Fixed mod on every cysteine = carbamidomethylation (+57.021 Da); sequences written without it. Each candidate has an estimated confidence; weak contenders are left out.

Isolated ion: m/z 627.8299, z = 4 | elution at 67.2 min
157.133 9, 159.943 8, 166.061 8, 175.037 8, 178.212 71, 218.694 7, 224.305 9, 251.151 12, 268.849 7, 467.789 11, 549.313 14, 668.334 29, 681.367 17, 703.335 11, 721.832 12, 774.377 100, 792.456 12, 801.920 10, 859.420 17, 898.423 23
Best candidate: IHNALK(gg)GIPDDRDGLFDTIQR
Conf.: 0.90
Other candidates: nothing close
Theoretical neutral mass: 2507.2881 Da
Intensity explained: 43%
Bonds covered: 5 of 20
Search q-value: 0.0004
Observed mass: 2507.290 Da
Peak labels:
mz,ion
251.151,b2
549.313,b5
668.334,y11++
774.377,y13++
859.420,y15++

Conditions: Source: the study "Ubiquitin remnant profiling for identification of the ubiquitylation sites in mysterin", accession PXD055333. The sample under study is from Homo sapiens. Conditions of this sample: strain: HEK293T; material: cells; genotype: mysterin RZ finger mutant (H4509A) overexpression; extract: K-ε-GG ubiquitin remnant peptide enrichment. Proteins were subjected to digestion with trypsin. Data were collected with HCD fragmentation on Orbitrap Fusion Lumos.